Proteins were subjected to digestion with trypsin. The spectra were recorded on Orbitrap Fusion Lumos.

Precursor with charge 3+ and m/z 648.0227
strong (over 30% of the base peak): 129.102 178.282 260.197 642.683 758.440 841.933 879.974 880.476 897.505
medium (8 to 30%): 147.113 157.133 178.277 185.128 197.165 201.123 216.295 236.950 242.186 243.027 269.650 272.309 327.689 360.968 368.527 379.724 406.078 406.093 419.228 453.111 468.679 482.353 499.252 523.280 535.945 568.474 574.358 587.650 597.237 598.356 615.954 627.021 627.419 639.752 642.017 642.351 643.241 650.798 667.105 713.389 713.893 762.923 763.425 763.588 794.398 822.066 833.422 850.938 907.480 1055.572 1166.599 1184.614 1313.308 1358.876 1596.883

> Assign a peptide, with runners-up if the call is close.
KLLQDIADGTEPSKADLK
Confidence: very strong

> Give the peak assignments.
129.102 -> y(1)-H2O; 147.113 -> y(1); 157.133 -> internal IA-CO; 185.128 -> internal IA; 242.186 -> b(2); 260.197 -> y(2); 379.724 -> y(7)++; 499.252 -> internal PSKAD; 523.280 -> y(10)++; 574.358 -> y(5); 598.356 -> b(5); 642.017 -> parent-H2O+++; 642.351 -> parent-NH3+++; 642.683 -> parent-NH3+++ iso1; 758.440 -> y(7); 794.398 -> y(15)++; 833.422 -> b(16)-NH3++; 841.933 -> b(16)++; 850.938 -> y(16)++; 880.476 -> b(8)-NH3; 897.505 -> b(8); 907.480 -> y(17)++; 1055.572 -> b(10); 1166.599 -> b(11)-H2O; 1184.614 -> b(11)